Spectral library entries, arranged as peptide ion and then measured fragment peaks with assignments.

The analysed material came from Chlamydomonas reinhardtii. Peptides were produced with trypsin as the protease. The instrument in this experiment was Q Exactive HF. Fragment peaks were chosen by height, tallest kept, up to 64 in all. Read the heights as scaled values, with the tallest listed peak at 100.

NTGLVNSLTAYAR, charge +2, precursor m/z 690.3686
120.081  3,
136.076  2 immonium Y,
147.113  2,
171.076  1,
175.119  4 y1,
183.076  1,
188.103  2 a2,
198.087  1 b2-H2O,
210.565  5,
235.144  3,
240.097  2,
246.154  1 y2,
255.109  3 b3-H2O,
258.109  2,
263.140  2,
273.119  7 b3,
283.138  1,
311.134  4,
329.148  2,
369.178  2 b4-NH3,
431.188  9,
489.248  1 y9-NH3++,
550.262  5,
568.238  4,
581.302  7 y5,
600.870  6,
614.252  8,
618.289  6,
639.264  7,
649.340  6,
692.367  6,
694.391  8 y6,
745.433  7,
781.416  15 y7,
891.415  10,
895.459  100 y8,
994.533  88 y9,
1020.808  11,
1164.627  48 y11,
1193.638  13
Probability correct: 99%

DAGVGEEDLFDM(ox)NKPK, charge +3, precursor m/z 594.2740
120.081  4 immonium F,
129.102  16 y1-H2O,
136.076  10,
147.113  6 y1,
159.077  20 a2,
175.119  13,
187.071  28 b2,
201.123  5,
210.025  17,
210.602  7,
212.103  5,
229.118  4,
274.188  6,
285.010  10,
299.062  7,
303.521  7,
309.118  5,
315.163  4,
316.114  7 int GEE,
345.224  8,
355.070  36,
358.167  5,
377.184  8,
411.193  5,
422.200  7,
431.139  10 int GEED,
440.216  6,
448.226  10 y7++,
487.216  8,
505.276  5,
538.262  10,
546.266  9,
562.274  17 y9++,
569.256  8,
581.287  12,
618.293  14 y10-NH3++,
627.300  13,
633.333  43 y5,
635.319  52,
644.258  13,
653.321  12,
673.317  13,
675.354  17,
683.395  11,
684.361  22 y6-CH4SO,
700.328  14,
708.407  26,
715.267  4,
718.385  6,
719.827  25 y12++,
748.363  65 y6,
769.401  16,
792.378  15,
813.453  22,
831.429  71 y7-CH4SO,
895.429  58 y7,
944.484  29,
963.455  100,
1008.525  27 y8,
1153.597  74,
1154.539  28,
1185.556  51,
1189.590  85,
1407.750  29
Probability correct: 99%